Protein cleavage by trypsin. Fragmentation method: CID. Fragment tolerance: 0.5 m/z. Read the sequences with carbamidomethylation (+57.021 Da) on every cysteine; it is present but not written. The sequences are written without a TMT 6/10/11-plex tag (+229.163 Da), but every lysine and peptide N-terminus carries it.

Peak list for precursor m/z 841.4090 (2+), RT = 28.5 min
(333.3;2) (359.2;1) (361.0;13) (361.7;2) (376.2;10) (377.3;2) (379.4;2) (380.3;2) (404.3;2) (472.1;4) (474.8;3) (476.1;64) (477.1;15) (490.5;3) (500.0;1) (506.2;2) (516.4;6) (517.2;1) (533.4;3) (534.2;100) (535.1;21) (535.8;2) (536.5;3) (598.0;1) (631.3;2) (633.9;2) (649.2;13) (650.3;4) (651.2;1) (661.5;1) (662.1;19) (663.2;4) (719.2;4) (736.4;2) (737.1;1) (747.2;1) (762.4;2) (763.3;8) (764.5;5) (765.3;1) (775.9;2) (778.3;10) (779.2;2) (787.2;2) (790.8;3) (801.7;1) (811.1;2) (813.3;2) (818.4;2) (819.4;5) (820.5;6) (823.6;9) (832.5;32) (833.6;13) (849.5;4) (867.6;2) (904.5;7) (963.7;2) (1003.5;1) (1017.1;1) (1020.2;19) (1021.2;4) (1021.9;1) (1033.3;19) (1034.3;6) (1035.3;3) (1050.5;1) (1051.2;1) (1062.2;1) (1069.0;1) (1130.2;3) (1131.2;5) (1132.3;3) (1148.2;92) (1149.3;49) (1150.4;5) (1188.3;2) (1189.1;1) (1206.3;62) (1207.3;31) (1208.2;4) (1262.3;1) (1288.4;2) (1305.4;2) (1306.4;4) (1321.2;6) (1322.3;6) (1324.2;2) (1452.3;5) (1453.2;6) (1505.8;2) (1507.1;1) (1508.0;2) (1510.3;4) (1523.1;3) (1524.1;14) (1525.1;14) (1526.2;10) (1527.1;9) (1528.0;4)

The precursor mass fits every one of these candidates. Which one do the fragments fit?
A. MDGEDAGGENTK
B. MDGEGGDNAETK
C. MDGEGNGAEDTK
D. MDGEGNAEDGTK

MDGEGNAEDGTK, labeled D. Totals of matched b and y ions: 12 for A, 15 for B, 16 for C and 20 for D.

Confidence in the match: 99%
Fragment annotation:
376.2 → y1
534.2 → y3
649.2 → y4
778.3 → y5
849.5 → y6
1020.2 → y8
1206.3 → y10
361.0 → b1
476.1 → b2
662.1 → b4
719.2 → b5
1033.3 → b8
1148.2 → b9
1306.4 → b11
1130.2 → b9-H2O
1288.4 → b11-H2O
832.5 → p-H2O^2+
377.3 → y1 iso1
535.1 → y3 iso1
650.3 → y4 iso1
663.2 → b4 iso1
779.2 → y5 iso1
1021.2 → y8 iso1
1034.3 → b8 iso1
1207.3 → y10 iso1